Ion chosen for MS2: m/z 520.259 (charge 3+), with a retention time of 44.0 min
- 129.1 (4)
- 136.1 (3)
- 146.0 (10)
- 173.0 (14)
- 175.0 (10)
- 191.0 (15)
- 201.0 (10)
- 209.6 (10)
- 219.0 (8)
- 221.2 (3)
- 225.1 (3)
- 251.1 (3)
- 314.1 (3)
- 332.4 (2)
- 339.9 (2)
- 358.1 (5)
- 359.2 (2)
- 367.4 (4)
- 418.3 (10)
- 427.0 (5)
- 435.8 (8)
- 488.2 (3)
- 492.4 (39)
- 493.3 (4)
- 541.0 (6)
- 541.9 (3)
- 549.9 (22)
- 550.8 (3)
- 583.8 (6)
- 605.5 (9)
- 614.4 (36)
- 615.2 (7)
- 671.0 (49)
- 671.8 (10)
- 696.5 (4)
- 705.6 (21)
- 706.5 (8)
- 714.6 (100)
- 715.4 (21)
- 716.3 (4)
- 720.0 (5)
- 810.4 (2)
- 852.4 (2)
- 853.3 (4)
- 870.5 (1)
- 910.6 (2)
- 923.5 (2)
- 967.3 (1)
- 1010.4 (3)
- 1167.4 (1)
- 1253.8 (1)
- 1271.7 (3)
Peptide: MSLEDLHSLDSRR
ID confidence: 99%
PTMs: none
Calculated mass: 1557.7569 Da
Bonds covered: 9 of 12
Source protein: Ubiquitin carboxyl-terminal hydrolase CYLD (Cyld, Q80TQ2)
Position in protein: 914-926
Protein's organism: Mus musculus
Order not shown by the fragments: S8-D10, S11-R12
Annotated peaks:
  175.0 y1
  191.0 a2
  201.0 b2-H2O
  209.6 y3++
  219.0 b2
  358.1 y6-H2O++
  367.4 y6++
  418.3 y3
  435.8 y7++
  492.4 y8++
  541.0 y9-H2O++
  549.9 y9++
  605.5 y10-H2O++
  614.4 y10++
  671.0 y11++
  705.6 y12-H2O++
  714.6 y12++
  853.3 y7-NH3
  870.5 y7

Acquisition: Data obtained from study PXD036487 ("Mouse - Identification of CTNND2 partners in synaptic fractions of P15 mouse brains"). This one is from Mus musculus. Sample conditions: strain: Swiss; material: brain synaptic membrane fraction; time: postnatal day 15. Enzymatic digestion was performed using trypsin. Fragmentation by HCD; spectra measured on Orbitrap Fusion. Low-resolution MS/MS; allow 0.5 m/z on fragment masses.